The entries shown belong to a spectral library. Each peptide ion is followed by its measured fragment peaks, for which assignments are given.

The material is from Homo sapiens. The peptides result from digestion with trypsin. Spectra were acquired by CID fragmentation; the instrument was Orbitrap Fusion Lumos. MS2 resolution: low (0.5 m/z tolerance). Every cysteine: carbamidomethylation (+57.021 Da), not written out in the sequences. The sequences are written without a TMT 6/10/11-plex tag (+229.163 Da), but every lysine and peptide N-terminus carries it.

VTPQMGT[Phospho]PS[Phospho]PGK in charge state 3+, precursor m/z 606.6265
541.52 Th, 1000
557.86 Th, 546
397.88 Th, 522 [y5++]
597.97 Th, 310
582.28 Th, 258 [y8++]
530.31 Th, 208 [y3]
926.30 Th, 177
600.68 Th, 151 [prec-H2O+++]
595.75 Th, 138 [b9-H3PO4++]
568.29 Th, 129
927.31 Th, 129
535.71 Th, 129
588.92 Th, 124
467.88 Th, 122 [y7-H3PO4++]
506.72 Th, 116
549.21 Th, 112
786.25 Th, 99 [b5]
585.32 Th, 93
596.48 Th, 83
594.87 Th, 81
655.33 Th, 81 [b4]
587.23 Th, 75
509.29 Th, 74
583.99 Th, 66
376.27 Th, 63 [y1]
546.84 Th, 62
547.47 Th, 60
265.58 Th, 60
464.01 Th, 60
644.73 Th, 59
531.29 Th, 59 [y3 M+1]
562.77 Th, 57
439.45 Th, 54
592.56 Th, 54
348.70 Th, 53
564.07 Th, 53
586.11 Th, 53
512.82 Th, 53
516.66 Th, 52
808.05 Th, 50
430.24 Th, 50 [b2]
580.21 Th, 49
787.38 Th, 48 [b5 M+1]
627.37 Th, 46
433.32 Th, 46 [y2]
528.25 Th, 45
543.34 Th, 44
540.31 Th, 43
559.19 Th, 43
601.41 Th, 42
759.17 Th, 40
349.38 Th, 40
567.44 Th, 39
590.30 Th, 39
760.00 Th, 39
550.66 Th, 36
521.33 Th, 36
314.38 Th, 34
510.39 Th, 34
533.07 Th, 34
561.80 Th, 33
662.69 Th, 31
694.86 Th, 31
473.14 Th, 30
1025.17 Th, 30
843.31 Th, 29
499.15 Th, 28
646.35 Th, 27
492.00 Th, 27
500.53 Th, 27
794.12 Th, 26
591.07 Th, 26
504.28 Th, 26
696.56 Th, 25
515.07 Th, 25
472.04 Th, 24
583.14 Th, 24
560.35 Th, 23
553.84 Th, 23
490.28 Th, 23
678.99 Th, 22
517.30 Th, 22
844.24 Th, 22
1024.28 Th, 22
628.43 Th, 21
556.48 Th, 21
776.58 Th, 21
697.39 Th, 20
394.07 Th, 20
488.28 Th, 20
809.00 Th, 20
532.30 Th, 20
498.14 Th, 19
542.50 Th, 19
527.28 Th, 19 [b3]
587.94 Th, 18
619.19 Th, 18
729.75 Th, 18
459.90 Th, 18
656.36 Th, 17 [b4 M+1]
Confidence: 99%